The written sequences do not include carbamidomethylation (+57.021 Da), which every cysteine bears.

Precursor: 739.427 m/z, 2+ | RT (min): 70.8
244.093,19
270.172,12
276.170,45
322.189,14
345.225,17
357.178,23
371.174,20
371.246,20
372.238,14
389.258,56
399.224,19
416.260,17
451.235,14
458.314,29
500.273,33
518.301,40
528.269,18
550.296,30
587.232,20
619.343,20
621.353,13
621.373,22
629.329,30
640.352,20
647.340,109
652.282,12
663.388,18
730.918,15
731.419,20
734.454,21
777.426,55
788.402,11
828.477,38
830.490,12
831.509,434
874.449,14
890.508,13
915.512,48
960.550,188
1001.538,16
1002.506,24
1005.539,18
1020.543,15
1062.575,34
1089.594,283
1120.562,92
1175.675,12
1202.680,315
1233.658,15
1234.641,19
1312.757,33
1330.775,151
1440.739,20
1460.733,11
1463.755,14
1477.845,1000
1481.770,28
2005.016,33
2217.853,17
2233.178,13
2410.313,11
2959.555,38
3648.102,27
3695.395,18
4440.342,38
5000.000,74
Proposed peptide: FKLEEPIYLLGR
Confidence: 0.99
Lower-ranked matches: n/a
Mods: none; Monoisotopic mass: 1476.8341 Da; Backbone bonds with an ion: 9 of 11; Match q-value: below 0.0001; Observed mass: 1476.839 Da; Order taken from the database: L10-R12
Peak assignments:
276.170 b2
345.225 y3
371.246 b3-H2O
389.258 b3
416.260 y7++
458.314 y4
500.273 internal-KLEE
518.301 b4
619.343 a5
621.373 y5
629.329 b5-H2O
647.340 b5
730.918 precursor-NH3++
734.454 y6
831.509 y7
960.550 y8
1020.543 b8
1089.594 y9
1202.680 y10
1312.757 y11-H2O
1330.775 y11
1477.845 precursor
Apparently also in the isolation window: GLSCFSPVVNIMR [z=2] - b6 652.282, y6 731.419, y7 828.477, y8 915.512, y9 1062.575

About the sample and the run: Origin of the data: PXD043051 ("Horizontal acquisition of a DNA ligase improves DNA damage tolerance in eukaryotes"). The biological source of the sample is Adineta vaga. Conditions of this sample: material: whole animal soluble protein extract. Protease for the digest: trypsin. MS instrument: timsTOF Pro.